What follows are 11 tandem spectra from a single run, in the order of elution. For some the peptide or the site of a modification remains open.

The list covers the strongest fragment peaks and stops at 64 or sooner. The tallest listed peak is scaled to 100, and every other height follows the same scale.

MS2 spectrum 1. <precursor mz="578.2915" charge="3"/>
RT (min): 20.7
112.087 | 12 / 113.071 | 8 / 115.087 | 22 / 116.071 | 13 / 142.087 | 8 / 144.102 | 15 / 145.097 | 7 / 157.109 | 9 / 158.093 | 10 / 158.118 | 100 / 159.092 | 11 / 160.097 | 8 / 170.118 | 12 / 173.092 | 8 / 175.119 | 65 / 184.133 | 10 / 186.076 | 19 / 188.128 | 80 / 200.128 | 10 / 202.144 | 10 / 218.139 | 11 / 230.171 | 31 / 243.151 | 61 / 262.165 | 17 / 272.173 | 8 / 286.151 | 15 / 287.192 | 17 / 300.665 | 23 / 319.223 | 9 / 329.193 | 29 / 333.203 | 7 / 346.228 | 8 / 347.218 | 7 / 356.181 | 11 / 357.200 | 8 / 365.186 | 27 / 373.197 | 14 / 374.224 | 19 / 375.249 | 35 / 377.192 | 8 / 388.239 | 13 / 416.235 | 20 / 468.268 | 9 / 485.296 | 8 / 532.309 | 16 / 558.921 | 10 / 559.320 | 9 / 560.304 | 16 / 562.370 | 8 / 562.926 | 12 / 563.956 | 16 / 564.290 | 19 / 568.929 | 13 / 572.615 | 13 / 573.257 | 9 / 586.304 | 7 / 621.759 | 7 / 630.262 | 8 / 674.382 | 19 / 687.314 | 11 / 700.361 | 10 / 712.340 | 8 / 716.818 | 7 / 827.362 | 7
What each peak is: 175.119: y(1), 272.173: y(2), 329.193: y(3), 485.296: y(4), 243.151: y(4)++, 300.665: y(5)++, 365.186: y(6)++, 287.192: b(1), 374.224: b(2), 560.304: b(3), 157.109: y(1)-H2O, 158.093: y(1)-NH3, 468.268: y(4)-NH3, 712.340: y(6)-NH3, 356.181: y(6)-H2O++, 827.362: y(7)-NH3, 346.228: a(2), 532.309: a(3), 112.087: immonium R-NH3, 159.092: immonium W, 230.171: cleaved tag
Likeliest peptide: [TMT6plex]-GSWRTADEDRGPR at M+1
How sure: 0.90
Calculated mass: 1730.8651 Da
Backbone bonds with an ion: 9 of 12

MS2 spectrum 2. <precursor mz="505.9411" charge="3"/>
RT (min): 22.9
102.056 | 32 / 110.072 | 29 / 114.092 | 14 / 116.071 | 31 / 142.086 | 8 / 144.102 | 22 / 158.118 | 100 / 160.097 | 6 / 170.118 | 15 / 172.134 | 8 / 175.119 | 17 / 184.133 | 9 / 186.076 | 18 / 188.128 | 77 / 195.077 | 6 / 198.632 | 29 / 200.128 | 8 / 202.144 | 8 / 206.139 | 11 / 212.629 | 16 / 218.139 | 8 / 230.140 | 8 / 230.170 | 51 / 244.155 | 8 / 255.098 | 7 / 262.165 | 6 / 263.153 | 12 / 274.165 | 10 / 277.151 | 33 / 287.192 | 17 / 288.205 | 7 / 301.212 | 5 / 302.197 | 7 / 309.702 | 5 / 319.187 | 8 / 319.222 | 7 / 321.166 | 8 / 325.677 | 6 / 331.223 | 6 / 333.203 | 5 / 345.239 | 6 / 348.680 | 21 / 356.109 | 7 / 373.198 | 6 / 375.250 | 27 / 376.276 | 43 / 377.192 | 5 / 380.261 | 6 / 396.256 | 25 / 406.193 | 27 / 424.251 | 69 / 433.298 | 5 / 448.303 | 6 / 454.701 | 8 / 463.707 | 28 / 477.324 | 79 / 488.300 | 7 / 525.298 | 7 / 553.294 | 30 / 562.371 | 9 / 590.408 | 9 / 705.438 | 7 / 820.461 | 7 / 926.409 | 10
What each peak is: 376.276: y(1), 477.324: y(2), 590.408: y(3), 705.438: y(4), 820.461: y(5), 287.192: b(1), 424.251: b(2), 212.629: b(2)++, 553.294: b(3), 277.151: b(3)++, 348.680: b(4)++, 406.193: b(5)++, 926.409: b(6), 463.707: b(6)++, 454.701: b(6)-H2O++, 396.256: a(2), 525.298: a(3), 102.056: immonium E, 110.072: immonium H, 230.170: cleaved tag
Likeliest peptide: [TMT6plex]-GHEE[Methyl]DDITK[TMT6plex]
How sure: 0.90
Calculated mass: 1514.7982 Da
Precursor error: +2.1 ppm
Backbone bonds with an ion: 8 of 8

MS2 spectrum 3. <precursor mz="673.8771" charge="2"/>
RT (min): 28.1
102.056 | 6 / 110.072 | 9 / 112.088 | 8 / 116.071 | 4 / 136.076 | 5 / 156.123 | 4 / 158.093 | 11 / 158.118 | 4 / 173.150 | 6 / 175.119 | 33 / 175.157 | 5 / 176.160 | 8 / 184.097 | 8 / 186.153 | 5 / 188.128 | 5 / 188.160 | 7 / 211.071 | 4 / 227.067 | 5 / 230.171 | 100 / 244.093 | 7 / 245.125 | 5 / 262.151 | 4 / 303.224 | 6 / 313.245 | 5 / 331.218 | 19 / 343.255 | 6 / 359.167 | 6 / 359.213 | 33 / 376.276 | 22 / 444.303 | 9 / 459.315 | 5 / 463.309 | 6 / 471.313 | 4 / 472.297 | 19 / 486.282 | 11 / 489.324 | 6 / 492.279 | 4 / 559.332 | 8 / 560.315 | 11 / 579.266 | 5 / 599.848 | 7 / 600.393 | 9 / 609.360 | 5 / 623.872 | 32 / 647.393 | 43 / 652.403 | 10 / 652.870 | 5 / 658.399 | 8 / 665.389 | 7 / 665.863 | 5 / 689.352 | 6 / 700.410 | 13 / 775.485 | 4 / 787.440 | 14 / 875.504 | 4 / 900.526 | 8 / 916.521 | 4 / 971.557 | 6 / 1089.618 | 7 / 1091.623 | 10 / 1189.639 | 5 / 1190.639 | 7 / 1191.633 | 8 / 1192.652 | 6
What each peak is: 175.119: y(1), 262.151: y(2), 560.315: y(5), 689.352: y(6), 331.218: b(1), 559.332: b(2), 658.399: b(3), 787.440: b(4), 900.526: b(5), 971.557: b(6), 486.282: b(6)++, 158.093: y(1)-NH3, 245.125: y(2)-NH3, 359.167: y(3)-NH3, 303.224: a(1), 102.056: immonium E, 112.088: immonium R-NH3, 230.171: cleaved tag
Likeliest peptide: [TMT6plex]-TK[Succinyl]VEIANSR
How sure: 0.90
Calculated mass: 1345.7404 Da
Precursor error: -0.6 ppm
Backbone bonds with an ion: 8 of 8

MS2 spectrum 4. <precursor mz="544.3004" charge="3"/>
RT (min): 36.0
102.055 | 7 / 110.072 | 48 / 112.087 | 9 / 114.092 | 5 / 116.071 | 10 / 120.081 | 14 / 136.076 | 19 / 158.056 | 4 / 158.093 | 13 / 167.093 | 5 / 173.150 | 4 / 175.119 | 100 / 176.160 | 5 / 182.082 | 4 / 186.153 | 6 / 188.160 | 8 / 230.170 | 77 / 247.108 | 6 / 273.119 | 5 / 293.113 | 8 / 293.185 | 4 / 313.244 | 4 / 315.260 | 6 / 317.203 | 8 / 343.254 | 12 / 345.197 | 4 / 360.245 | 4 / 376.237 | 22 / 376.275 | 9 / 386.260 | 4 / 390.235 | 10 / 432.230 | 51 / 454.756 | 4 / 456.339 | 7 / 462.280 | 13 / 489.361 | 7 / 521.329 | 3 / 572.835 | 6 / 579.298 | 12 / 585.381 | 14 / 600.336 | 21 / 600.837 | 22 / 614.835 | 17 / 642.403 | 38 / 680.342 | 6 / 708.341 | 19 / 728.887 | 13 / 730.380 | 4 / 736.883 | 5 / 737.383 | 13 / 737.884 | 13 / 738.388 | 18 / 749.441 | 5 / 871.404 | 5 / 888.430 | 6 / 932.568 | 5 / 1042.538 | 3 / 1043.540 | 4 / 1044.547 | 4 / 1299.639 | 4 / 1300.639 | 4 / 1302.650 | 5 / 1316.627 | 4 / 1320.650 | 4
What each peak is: 175.119: y(1), 462.280: y(5)++, 600.336: y(7)++, 317.203: b(1), 432.230: b(2), 579.298: b(3), 708.341: b(4), 871.404: b(5), 614.835: b(6)++, 728.887: b(8)++, 158.093: y(1)-NH3, 273.119: y(2)-NH3, 680.342: a(4), 749.441: internal YK[TMT6plex]LD, 102.055: immonium E, 112.087: immonium R-NH3, 120.081: immonium F, 136.076: immonium Y, 230.170: cleaved tag, 600.837: y(7)++ M+1
Likeliest peptide: [TMT6plex]-SDFEYK[TMT6plex]LDR
How sure: 0.99
Calculated mass: 1629.8768 Da
Precursor error: +1.6 ppm
Backbone bonds with an ion: 7 of 8

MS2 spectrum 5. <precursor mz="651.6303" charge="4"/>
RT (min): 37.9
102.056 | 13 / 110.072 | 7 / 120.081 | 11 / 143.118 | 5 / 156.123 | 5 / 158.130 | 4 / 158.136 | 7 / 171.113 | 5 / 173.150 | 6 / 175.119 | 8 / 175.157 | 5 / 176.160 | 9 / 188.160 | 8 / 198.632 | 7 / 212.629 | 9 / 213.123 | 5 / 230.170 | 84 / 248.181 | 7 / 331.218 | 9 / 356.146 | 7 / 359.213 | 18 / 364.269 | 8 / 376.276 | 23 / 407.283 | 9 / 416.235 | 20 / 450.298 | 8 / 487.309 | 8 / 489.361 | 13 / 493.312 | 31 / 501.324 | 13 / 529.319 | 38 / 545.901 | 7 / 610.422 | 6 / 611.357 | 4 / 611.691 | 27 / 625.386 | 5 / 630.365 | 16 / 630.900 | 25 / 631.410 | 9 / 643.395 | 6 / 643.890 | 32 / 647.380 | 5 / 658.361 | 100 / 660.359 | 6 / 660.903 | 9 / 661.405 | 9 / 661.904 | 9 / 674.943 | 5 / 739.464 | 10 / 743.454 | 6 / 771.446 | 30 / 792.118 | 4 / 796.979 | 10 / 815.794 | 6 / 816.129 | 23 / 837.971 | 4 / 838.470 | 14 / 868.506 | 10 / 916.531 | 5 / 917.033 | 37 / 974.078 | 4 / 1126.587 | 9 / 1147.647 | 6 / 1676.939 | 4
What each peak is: 376.276: y(1), 545.901: y(3)++, 364.269: y(3)+++, 610.422: y(4)++, 407.283: y(4)+++, 674.943: y(5)++, 450.298: y(5)+++, 739.464: y(6)++, 493.312: y(6)+++, 796.979: y(7)++, 917.033: y(9)++, 611.691: y(9)+++, 359.213: b(1), 416.235: b(2), 529.319: b(3), 658.361: b(4), 771.446: b(5), 868.506: b(6), 1126.587: b(8), 331.218: a(1), 501.324: a(3), 630.365: a(4), 743.454: a(5), 143.118: internal GL-CO, 171.113: internal GL, 356.146: internal PE[Methyl]D, 487.309: internal EK[TMT6plex], 102.056: immonium E, 230.170: cleaved tag
Likeliest peptide: [TMT6plex]-EGLELPE[Methyl]DEEEK[TMT6plex]K[TMT6plex]K[TMT6plex]
How sure: 0.85
Calculated mass: 2602.4877 Da
Precursor error: +1.7 ppm
Backbone bonds with an ion: 12 of 13

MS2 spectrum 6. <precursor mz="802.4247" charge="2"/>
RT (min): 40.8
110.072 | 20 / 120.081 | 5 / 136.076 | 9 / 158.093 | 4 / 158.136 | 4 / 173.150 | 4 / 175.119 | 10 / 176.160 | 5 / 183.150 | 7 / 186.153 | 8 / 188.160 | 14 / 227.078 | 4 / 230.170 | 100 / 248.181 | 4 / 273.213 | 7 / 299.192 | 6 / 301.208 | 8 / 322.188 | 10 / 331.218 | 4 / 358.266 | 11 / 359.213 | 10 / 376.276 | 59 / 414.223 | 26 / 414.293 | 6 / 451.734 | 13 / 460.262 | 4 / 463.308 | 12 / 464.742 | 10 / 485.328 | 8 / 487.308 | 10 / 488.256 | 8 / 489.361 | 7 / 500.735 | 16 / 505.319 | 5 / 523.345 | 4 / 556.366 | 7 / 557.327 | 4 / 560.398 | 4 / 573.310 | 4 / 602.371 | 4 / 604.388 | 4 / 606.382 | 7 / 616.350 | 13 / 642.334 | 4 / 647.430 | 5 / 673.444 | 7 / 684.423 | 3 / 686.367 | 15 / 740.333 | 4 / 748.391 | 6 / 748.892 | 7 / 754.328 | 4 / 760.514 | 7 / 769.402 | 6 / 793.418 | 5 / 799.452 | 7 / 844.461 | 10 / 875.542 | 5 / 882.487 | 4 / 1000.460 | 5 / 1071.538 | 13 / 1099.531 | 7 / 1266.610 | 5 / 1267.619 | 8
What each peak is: 376.276: y(1), 505.319: y(2), 604.388: y(3), 301.208: b(1), 414.293: b(2), 485.328: b(3), 556.366: b(4), 684.423: b(6), 1000.460: b(8), 1099.531: b(9), 358.266: y(1)-H2O, 487.308: y(2)-H2O, 740.333: y(4)-NH3, 273.213: a(1), 1071.538: a(9), 793.418: precursor-H2O++, 136.076: immonium Y, 230.170: cleaved tag
Likeliest peptide: [TMT6plex]-ALAAAGYDVEK[TMT6plex] and a calcium ion in place of two protons (+37.947 Da), position not fixed by the fragments
How sure: 0.90

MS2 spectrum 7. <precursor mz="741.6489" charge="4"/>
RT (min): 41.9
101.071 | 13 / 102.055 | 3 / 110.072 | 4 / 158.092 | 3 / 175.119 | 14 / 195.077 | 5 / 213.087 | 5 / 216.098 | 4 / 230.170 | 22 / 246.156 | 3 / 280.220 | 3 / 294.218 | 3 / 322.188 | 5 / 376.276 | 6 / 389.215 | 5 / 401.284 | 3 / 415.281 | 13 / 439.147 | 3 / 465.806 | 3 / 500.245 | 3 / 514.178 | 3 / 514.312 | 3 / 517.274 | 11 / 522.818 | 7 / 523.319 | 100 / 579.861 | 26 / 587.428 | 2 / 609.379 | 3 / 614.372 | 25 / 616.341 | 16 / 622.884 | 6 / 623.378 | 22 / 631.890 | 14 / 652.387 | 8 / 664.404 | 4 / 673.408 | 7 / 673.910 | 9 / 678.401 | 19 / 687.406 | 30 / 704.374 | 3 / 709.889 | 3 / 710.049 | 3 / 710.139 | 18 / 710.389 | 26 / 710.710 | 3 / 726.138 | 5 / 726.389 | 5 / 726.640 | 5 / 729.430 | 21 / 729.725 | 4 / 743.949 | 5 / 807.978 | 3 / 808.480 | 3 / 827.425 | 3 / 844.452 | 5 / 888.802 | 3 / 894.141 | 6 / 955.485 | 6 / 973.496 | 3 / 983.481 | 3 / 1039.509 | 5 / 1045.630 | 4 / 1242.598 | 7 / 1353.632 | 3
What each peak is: 175.119: y(1), 246.156: y(2), 587.428: b(1), 294.218: b(1)++, 415.281: b(3)++, 465.806: b(4)++, 1045.630: b(5), 523.319: b(5)++, 579.861: b(6)++, 158.092: y(1)-NH3, 514.312: b(5)-H2O++, 101.071: immonium Q, 102.055: immonium E, 230.170: cleaved tag
Likeliest peptide: [TMT6plex]-K[TMT6plex]LETDLTQLQSE[Methyl]VE[Methyl]DAC[Carbamidomethyl]RDAR
How sure: 0.15
Next best: [TMT6plex]-K[TMT6plex]LETDLTQLQSEVE[Methyl]D[Methyl]AC[Carbamidomethyl]RDAR (0.05); [TMT6plex]-K[TMT6plex]LETDLTQLQSE[Methyl]VED[Methyl]AC[Carbamidomethyl]RDAR (0.05)
The doubt is over which residue is modified.

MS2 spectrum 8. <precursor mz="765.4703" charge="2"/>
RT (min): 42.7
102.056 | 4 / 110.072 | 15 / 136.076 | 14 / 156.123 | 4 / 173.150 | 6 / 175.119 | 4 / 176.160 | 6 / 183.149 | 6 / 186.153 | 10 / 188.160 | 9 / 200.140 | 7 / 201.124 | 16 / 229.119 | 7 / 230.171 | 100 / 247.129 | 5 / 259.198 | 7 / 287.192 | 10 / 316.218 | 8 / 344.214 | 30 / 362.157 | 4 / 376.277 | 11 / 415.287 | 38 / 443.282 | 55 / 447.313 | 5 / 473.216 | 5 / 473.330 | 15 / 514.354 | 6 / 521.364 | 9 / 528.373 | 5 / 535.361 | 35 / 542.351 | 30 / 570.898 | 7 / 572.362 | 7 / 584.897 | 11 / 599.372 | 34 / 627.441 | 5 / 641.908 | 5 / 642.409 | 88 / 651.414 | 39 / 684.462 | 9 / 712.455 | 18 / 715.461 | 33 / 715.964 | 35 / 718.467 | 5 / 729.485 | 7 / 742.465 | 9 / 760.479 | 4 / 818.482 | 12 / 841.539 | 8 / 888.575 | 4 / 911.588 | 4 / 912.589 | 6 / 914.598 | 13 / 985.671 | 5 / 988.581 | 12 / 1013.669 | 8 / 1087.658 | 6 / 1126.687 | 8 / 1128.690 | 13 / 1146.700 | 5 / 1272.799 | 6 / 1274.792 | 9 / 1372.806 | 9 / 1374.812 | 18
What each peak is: 376.277: y(1), 818.482: y(4), 988.581: y(6), 1087.658: y(7), 287.192: b(1), 344.214: b(2), 443.282: b(3), 542.351: b(4), 599.372: b(5), 712.455: b(6), 572.362: y(3)-H2O, 259.198: a(1), 316.218: a(2), 415.287: a(3), 514.354: a(4), 684.462: a(6), 230.171: cleaved tag
Likeliest peptide: [TMT6plex]-GGVVGIK[Succinyl]VDK[TMT6plex]
How sure: 0.90
Calculated mass: 1528.9230 Da
Precursor error: +2.0 ppm
Backbone bonds with an ion: 7 of 9

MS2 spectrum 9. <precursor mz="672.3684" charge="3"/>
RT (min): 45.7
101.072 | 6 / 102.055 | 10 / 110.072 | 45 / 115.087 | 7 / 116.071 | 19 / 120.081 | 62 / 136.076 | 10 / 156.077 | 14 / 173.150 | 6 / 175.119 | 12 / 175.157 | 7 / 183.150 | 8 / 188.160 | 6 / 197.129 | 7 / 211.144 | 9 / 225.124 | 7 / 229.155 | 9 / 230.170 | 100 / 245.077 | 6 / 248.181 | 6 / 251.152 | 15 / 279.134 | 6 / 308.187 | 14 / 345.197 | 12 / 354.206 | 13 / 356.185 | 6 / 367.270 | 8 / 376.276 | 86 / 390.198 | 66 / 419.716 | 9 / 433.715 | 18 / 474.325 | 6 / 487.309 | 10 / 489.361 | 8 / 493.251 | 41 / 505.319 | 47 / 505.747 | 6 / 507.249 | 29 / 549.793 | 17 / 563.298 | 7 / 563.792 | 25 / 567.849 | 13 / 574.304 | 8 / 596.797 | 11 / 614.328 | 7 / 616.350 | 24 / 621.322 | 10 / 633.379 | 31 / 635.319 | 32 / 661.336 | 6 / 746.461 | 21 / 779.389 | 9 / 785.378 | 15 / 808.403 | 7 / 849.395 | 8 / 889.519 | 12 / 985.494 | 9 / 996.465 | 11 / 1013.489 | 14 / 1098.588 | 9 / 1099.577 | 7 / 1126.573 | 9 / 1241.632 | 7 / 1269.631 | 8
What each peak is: 376.276: y(1), 505.319: y(2), 633.379: y(3), 746.461: y(4), 889.519: y(5), 345.197: b(1), 251.152: b(2)++, 779.389: b(4), 390.198: b(4)++, 433.715: b(5)++, 1013.489: b(6), 507.249: b(6)++, 1126.573: b(7), 563.792: b(7)++, 1269.631: b(8), 635.319: b(8)++, 487.309: y(2)-H2O, 616.350: y(3)-NH3, 308.187: y(3)-H2O++, 849.395: b(5)-NH3, 996.465: b(6)-NH3, 985.494: a(6), 1241.632: a(8), 101.072: immonium Q, 102.055: immonium E, 120.081: immonium F, 136.076: immonium Y, 230.170: cleaved tag
Likeliest peptide: [TMT6plex]-DRYDSFIE[Methyl]LQEK[TMT6plex]
How sure: 0.90
Calculated mass: 2014.0777 Da
Precursor error: +2.8 ppm
Backbone bonds with an ion: 10 of 11

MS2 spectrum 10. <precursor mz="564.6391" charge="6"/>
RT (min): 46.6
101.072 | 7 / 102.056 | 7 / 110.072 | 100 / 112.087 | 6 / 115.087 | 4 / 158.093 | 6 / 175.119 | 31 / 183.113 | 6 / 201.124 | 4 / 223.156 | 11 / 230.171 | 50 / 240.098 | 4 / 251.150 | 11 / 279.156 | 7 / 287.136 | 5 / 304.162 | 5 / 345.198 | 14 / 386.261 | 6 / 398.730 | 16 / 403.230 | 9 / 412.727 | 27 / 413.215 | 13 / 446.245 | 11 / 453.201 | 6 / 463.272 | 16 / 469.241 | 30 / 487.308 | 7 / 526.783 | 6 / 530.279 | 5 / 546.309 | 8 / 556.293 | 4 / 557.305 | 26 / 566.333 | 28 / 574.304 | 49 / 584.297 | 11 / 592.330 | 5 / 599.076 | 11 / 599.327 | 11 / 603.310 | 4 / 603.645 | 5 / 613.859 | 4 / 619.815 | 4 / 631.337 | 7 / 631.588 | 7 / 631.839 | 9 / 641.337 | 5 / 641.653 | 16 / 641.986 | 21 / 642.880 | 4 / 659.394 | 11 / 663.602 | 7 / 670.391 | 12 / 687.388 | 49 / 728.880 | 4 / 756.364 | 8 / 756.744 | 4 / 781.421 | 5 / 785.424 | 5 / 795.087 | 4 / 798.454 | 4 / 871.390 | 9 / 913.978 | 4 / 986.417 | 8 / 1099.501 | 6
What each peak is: 175.119: y(1), 304.162: y(2), 403.230: y(3), 345.198: b(1), 446.245: b(2), 574.304: b(3), 687.388: b(4), 412.727: b(5)++, 526.783: b(7)++, 584.297: b(8)++, 619.815: b(9)++, 158.093: y(1)-NH3, 287.136: y(2)-NH3, 556.293: b(3)-H2O, 546.309: a(3), 659.394: a(4), 223.156: internal LH-CO, 251.150: internal LH, 487.308: internal K[TMT6plex]E, 101.072: immonium Q, 102.056: immonium E, 110.072: immonium H, 112.087: immonium R-NH3, 230.171: cleaved tag
Likeliest peptide: [TMT6plex]-DTQLHLDDALRGQEDLK[TMT6plex]EQLAMVER at M+1
How sure: 0.90
Calculated mass: 3380.7764 Da
Backbone bonds with an ion: 11 of 24

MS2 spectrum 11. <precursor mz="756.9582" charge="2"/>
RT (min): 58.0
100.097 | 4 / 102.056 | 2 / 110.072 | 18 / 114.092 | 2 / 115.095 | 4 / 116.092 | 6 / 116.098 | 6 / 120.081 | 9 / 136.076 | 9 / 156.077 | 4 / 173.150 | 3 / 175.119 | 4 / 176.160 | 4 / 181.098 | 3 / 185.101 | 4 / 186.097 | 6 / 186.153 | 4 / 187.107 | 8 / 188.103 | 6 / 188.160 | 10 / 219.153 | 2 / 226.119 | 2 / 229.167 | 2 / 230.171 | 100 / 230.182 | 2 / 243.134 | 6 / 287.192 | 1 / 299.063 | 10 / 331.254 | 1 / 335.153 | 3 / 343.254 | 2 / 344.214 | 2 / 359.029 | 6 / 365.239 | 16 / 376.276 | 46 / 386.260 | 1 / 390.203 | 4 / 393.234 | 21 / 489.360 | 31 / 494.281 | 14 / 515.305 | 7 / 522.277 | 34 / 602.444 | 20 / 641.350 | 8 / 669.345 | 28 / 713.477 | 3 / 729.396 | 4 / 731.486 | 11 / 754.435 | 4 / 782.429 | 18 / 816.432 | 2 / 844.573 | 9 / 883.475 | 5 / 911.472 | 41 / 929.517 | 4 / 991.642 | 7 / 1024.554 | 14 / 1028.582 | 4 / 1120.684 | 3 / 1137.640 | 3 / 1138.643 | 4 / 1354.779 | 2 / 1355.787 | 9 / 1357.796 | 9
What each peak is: 376.276: y(1), 489.360: y(2), 602.444: y(3), 731.486: y(4), 844.573: y(5), 991.642: y(6), 1120.684: y(7), 393.234: b(1), 522.277: b(2), 669.345: b(3), 782.429: b(4), 911.472: b(5), 1024.554: b(6), 1137.640: b(7), 713.477: y(4)-H2O, 365.239: a(1), 494.281: a(2), 641.350: a(3), 754.435: a(4), 883.475: a(5), 243.134: internal LE, 390.203: internal EFL, 102.056: immonium E, 120.081: immonium F, 136.076: immonium Y, 230.171: cleaved tag, 1138.643: b(7) M+1
Likeliest peptide: [TMT6plex]-YEFLEILK[TMT6plex]
How sure: 0.99
Calculated mass: 1511.9005 Da
Precursor error: +0.9 ppm
Backbone bonds with an ion: 7 of 7

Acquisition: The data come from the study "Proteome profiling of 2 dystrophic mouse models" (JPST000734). Sample organism: Mus musculus. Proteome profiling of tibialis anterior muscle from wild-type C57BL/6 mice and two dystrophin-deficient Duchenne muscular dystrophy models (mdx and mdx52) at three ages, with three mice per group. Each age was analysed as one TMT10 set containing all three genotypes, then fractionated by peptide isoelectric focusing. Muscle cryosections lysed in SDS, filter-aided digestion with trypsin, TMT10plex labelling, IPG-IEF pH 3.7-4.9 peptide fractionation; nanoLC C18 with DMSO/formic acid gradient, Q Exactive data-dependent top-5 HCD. Sample details: strain: C57BL/6 background; material: tibialis anterior muscle; health: mixed: healthy and Duchenne muscular dystrophy models; multiplexed genotypes: wild type, mdx, mdx52 (3 mice each); fraction: IEF fraction 49. The peptides come from proteins digested with trypsin. The instrument was Q Exactive, and the fragmentation method was HCD.